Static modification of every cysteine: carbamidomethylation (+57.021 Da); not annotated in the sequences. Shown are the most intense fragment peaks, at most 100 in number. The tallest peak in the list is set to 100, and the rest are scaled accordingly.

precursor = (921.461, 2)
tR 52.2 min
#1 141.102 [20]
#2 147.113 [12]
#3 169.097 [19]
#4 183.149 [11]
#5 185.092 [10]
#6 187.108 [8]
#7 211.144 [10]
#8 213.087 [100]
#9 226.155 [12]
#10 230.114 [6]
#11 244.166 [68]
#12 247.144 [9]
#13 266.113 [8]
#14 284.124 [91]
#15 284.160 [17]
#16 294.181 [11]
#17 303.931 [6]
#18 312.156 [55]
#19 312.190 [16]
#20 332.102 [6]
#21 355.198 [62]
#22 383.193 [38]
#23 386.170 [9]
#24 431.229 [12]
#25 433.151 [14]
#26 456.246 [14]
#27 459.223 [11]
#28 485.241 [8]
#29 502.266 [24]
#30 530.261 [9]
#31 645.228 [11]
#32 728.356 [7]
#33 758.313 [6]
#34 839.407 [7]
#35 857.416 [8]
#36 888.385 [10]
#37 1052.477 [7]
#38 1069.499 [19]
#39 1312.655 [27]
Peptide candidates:
1) APDVFPLTICGNTPDPK (firm, 99%)
Modifications: only the fixed ones | Explained intensity: 84% | Bonds covered: 9 of 16 | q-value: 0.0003 | Protein's organism: Equus caballus | Stretches of unproven order: A1-P2, P6-I9, G11-T13, P14-D15
Marked peaks:
141.102  a2
147.113  y1
169.097  b2
183.149  internal-PL-CO
185.092  internal-PD-CO
211.144  internal-PL
213.087  internal-PD
226.155  y2-H2O
244.166  y2
247.144  internal-VF
266.113  b3-H2O
284.124  b3
294.181  internal-PLT-H2O
312.156  internal-PDV
312.190  internal-PLT
332.102  internal-CGN
355.198  a4
383.193  b4
433.151  internal-CGNT
456.246  y4
459.223  internal-PDVF
502.266  a5
530.261  b5
728.356  y7
888.385  y8
1312.655  y12

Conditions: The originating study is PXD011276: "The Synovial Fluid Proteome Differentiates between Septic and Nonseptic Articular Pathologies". Sample source (organism): Equus caballus. Recorded for this sample: material: synovial fluid; health: osteochondrosis; extract: ProteoMiner low-abundance protein enrichment, on-bead tryptic digest. enzyme=trypsin. MS used: Q Exactive.